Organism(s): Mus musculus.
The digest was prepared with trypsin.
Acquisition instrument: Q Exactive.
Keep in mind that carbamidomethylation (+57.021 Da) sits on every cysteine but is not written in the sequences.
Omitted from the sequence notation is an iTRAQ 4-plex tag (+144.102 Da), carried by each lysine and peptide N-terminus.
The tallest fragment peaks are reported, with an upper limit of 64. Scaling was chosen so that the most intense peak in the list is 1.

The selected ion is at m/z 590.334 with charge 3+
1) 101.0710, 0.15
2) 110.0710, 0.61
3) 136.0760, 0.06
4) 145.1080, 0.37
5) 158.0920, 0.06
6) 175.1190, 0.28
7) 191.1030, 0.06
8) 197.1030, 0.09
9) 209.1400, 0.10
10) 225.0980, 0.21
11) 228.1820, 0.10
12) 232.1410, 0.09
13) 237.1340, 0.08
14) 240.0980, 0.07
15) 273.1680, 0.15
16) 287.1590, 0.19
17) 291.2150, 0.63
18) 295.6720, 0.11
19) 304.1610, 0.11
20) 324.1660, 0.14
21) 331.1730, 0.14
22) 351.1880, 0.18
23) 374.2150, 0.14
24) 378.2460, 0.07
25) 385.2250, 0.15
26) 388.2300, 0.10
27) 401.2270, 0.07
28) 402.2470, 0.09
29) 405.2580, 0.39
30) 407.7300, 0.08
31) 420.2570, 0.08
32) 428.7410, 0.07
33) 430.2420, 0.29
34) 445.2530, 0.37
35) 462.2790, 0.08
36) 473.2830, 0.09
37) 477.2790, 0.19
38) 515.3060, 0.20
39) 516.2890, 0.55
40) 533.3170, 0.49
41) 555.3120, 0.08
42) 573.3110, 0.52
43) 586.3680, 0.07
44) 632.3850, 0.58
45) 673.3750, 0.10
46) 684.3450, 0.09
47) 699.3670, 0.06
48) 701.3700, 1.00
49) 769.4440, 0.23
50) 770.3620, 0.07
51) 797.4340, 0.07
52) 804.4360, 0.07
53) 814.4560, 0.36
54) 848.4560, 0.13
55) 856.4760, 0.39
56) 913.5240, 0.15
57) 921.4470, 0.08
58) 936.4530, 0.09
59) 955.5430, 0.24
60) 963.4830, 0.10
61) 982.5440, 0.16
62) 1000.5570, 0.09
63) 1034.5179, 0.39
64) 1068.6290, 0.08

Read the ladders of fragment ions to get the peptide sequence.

Precursor neutral mass is 1767.980 Da (m/z 590.334, charge state 3+).

y ions in order from the C-terminus, measured from water plus a proton (19.018):
y1 291.2150: +272.1972 = K(+144.10)
y2 405.2580: +114.0430 = N
y3 533.3170: +128.0590 = Q
y4 632.3850: +99.0680 = V
y5 769.4440: +137.0590 = H
y6 856.4760: +87.0320 = S
y7 955.5430: +99.0670 = V
y8 1068.6290: +113.0860 = L/I
Last y ion to MH+: 700.36 = unidentified residues

b series, N-terminal residue first, counted from a proton (1.007):
b1 273.1680: +272.1607 = Q with the terminal +144.10
b2 374.2150: +101.0470 = T
b3 445.2530: +71.0380 = A
b4 573.3110: +128.0580 = Q
b5 701.3700: +128.0590 = Q
b6 814.4560: +113.0860 = L/I
b7 913.5240: +99.0680 = V
b8 1000.5570: +87.0330 = S

For the matched peptide, QTAQQIVSHVQNK, the calculated mass is 1767.984 Da. Caveat: nothing in these steps tells L from I.

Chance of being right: 99%
Interpreted peaks: 101.0710 (Imm-Q); 110.0710 (Imm-H); 145.1080 (whole tag); 197.1030 (int. SH-CO); 209.1400 (int. HV-CO); 225.0980 (int. SH); 237.1340 (int. HV); 273.1680 (b1); 291.2150 (y1); 324.1660 (int. VSH); 374.2150 (b2); 385.2250 (y5 2+); 388.2300 (y2-NH3); 405.2580 (y2); 428.7410 (y6 2+); 445.2530 (b3); 515.3060 (y3-H2O); 516.2890 (y3-NH3); 533.3170 (y3); 573.3110 (b4); 632.3850 (y4); 673.3750 (a5); 684.3450 (b5-NH3); 701.3700 (b5); 769.4440 (y5); 797.4340 (b6-NH3); 814.4560 (b6); 856.4760 (y6); 913.5240 (b7); 955.5430 (y7); 982.5440 (b8-H2O); 1000.5570 (b8); 1068.6290 (y8)